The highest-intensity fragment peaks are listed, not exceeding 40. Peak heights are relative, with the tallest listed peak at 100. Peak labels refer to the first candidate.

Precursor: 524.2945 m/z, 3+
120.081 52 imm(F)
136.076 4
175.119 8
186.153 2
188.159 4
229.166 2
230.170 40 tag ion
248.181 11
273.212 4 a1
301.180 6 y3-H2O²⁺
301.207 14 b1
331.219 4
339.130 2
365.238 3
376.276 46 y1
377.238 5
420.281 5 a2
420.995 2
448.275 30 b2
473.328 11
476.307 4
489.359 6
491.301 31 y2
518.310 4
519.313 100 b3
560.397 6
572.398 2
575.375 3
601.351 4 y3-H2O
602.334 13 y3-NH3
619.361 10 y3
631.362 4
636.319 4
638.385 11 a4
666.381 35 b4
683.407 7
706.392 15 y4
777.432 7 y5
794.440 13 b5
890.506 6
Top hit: (tmt)-AFAFQASQDK(tmt) [high]
PTMs: a TMT 6/10/11-plex tag on the N-terminus and a TMT 6/10/11-plex tag on K10
Calculated mass: 1569.8557 Da
Matched intensity: 81%
Bonds covered: 9 of 9
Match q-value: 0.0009
Species: Homo sapiens
Neutral mass: 1569.862 Da

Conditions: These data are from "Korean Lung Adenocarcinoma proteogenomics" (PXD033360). Origin (species): Homo sapiens. Experimental condition: material: lung tissue; clinical group: never-smoker lung adenocarcinoma without EGFR or ALK alteration; extract: tryptic peptides, high-pH reversed-phase fraction, global proteome; fraction: 14. Digestion was done with trypsin. Mass spectrometer: Q Exactive. Fragmentation method: HCD.